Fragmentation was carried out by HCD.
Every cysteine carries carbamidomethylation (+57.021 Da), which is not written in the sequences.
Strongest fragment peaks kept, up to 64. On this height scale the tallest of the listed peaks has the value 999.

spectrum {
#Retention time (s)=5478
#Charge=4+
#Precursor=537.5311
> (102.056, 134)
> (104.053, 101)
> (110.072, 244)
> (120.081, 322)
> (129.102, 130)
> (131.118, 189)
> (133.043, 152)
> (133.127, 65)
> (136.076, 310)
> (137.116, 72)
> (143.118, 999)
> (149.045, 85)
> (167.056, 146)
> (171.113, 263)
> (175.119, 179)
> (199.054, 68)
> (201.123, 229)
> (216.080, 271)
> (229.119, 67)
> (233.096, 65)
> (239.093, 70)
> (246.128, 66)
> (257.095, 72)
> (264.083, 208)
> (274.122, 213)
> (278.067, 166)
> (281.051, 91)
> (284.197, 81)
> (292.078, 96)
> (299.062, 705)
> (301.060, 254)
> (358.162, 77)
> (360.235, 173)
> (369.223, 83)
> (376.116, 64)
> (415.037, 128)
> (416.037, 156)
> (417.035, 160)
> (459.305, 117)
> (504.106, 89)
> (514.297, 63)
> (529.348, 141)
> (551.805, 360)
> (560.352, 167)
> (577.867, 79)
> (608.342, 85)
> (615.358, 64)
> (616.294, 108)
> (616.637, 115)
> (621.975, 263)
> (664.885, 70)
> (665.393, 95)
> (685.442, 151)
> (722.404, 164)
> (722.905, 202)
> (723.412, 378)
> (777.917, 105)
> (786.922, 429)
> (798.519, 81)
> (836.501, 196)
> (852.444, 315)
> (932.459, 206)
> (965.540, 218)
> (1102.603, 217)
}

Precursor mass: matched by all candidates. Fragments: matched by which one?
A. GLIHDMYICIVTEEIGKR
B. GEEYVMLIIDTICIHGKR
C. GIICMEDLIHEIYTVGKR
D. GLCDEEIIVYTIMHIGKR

Candidate C. Ion matches (b and y): 6 for A, 2 for B, 18 for C and 3 for D.

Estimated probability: 0.99
Fragment matches: 102.056 (immonium E), 104.053 (immonium M), 110.072 (immonium H), 133.043 (immonium C(cam)), 136.076 (immonium Y), 143.118 (a2), 171.113 (b2), 175.119 (y1), 201.123 (internal-TV), 229.119 (internal-DL), 246.128 (internal-IC-CO), 264.083 (internal-CM-CO), 274.122 (internal-IC), 284.197 (b3), 292.078 (internal-CM), 358.162 (internal-EDL), 360.235 (y3), 376.116 (internal-MED), 459.305 (y4), 551.805 (y9 2+), 560.352 (y5), 608.342 (y10 2+), 621.975 (y15 3+), 664.885 (y11 2+), 665.393 (y11 2+ iso1), 722.404 (y12 2+), 722.905 (y12 2+ iso1), 723.412 (y6), 777.917 (y13-H2O 2+), 786.922 (y13 2+), 836.501 (y7), 852.444 (y14 2+), 932.459 (y15 2+), 965.540 (y8), 1102.603 (y9)